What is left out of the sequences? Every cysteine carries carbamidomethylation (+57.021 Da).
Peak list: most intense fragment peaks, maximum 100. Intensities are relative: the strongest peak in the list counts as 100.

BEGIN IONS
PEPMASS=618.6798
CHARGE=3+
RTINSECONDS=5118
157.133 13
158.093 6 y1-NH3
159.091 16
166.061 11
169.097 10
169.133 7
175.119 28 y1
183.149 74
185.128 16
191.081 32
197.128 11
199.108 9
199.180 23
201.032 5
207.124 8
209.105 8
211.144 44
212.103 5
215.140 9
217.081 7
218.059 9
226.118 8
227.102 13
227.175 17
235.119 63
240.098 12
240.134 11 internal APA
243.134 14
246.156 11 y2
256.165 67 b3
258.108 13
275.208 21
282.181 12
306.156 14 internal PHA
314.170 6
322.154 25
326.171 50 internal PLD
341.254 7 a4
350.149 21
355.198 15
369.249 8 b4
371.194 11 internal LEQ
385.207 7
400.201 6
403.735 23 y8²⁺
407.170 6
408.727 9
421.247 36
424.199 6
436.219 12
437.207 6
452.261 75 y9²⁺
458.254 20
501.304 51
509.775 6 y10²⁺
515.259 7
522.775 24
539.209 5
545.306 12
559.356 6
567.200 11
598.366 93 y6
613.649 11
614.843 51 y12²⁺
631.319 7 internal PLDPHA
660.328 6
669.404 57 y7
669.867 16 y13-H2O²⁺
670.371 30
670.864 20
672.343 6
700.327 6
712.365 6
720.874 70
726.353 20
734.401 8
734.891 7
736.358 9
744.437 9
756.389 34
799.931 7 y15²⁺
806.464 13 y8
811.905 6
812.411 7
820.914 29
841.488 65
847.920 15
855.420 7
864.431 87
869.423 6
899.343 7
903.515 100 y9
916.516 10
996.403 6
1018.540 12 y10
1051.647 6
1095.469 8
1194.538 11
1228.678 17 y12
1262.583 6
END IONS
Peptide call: AALLEQPLDPHAPAAIAR
Confidence: 99%
Formula: C83H136N24O24
Calculated mass: 1853.0159 Da
Backbone bonds with an ion: 10 of 17
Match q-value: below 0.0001
Protein: PolyA polymerase family protein (SPO0026, Q5LWH5)
Location: 317-334
Order not shown by the fragments: A1-L3, E5-Q6, P7-L8, P13-I16

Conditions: Organisms in this study: Alteromonas macleodii and Ruegeria pomeroyi DSS-3. Experimental condition: strain: DSS-3; material: cells; medium: acetate. Cleaved with trypsin. Which instrument? Orbitrap Fusion.